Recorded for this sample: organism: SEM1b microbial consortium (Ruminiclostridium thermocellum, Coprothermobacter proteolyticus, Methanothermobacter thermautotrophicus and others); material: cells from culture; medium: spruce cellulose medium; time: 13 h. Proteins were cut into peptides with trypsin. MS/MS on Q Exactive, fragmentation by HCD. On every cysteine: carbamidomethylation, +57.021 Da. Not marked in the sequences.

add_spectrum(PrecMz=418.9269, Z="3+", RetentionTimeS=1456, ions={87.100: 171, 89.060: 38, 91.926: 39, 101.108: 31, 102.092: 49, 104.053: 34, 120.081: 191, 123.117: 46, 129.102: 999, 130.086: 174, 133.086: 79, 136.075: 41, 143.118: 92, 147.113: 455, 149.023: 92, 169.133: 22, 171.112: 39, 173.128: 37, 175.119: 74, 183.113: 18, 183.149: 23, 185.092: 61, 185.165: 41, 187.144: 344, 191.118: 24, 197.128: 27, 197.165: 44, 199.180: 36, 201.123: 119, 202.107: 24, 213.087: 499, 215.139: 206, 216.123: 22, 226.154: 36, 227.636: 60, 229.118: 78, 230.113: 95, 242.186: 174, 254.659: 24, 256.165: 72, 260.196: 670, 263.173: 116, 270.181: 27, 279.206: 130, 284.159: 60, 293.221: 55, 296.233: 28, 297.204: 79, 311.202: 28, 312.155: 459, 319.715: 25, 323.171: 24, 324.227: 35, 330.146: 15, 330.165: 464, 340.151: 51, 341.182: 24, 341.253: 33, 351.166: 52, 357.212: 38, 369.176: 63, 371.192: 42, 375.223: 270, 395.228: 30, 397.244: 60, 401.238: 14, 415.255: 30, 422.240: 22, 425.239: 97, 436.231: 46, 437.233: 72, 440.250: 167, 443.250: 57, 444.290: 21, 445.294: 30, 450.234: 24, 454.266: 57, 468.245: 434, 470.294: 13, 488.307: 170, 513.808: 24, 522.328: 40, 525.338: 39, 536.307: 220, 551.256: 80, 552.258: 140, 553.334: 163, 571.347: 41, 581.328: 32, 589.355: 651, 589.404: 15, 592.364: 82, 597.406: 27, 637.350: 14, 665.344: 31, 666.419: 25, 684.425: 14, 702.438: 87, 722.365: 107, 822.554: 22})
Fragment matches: 101.108 is immonium K | 129.102 is y1-H2O | 130.086 is y1-NH3 | 147.113 is y1 | 227.636 is b4^2 | 242.186 is b2 | 260.196 is y2 | 312.155 is PDV internal | 330.165 is TLD internal | 341.182 is KPD internal | 357.212 is y3-H2O | 375.223 is y3 | 425.239 is PDVI internal | 440.250 is KPDV internal | 443.250 is ITLD internal | 454.266 is b4 | 470.294 is y4-H2O | 488.307 is y4 | 525.338 is a5 | 536.307 is b5-NH3 | 553.334 is b5 | 571.347 is y10^2 | 589.355 is y5 | 666.419 is b6 | 684.425 is y6-H2O | 702.438 is y6
Likeliest peptide: LKPDVITLDLK
Match confidence: 0.99
Modified residues: none; Precursor mass error: -0.5 ppm; Matched intensity: 52%; Backbone bonds with an ion: 9 of 10; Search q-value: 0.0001; Protein match: Protein-glutamate methylesterase/protein-glutamine glutaminase (cheB, A3DCP8)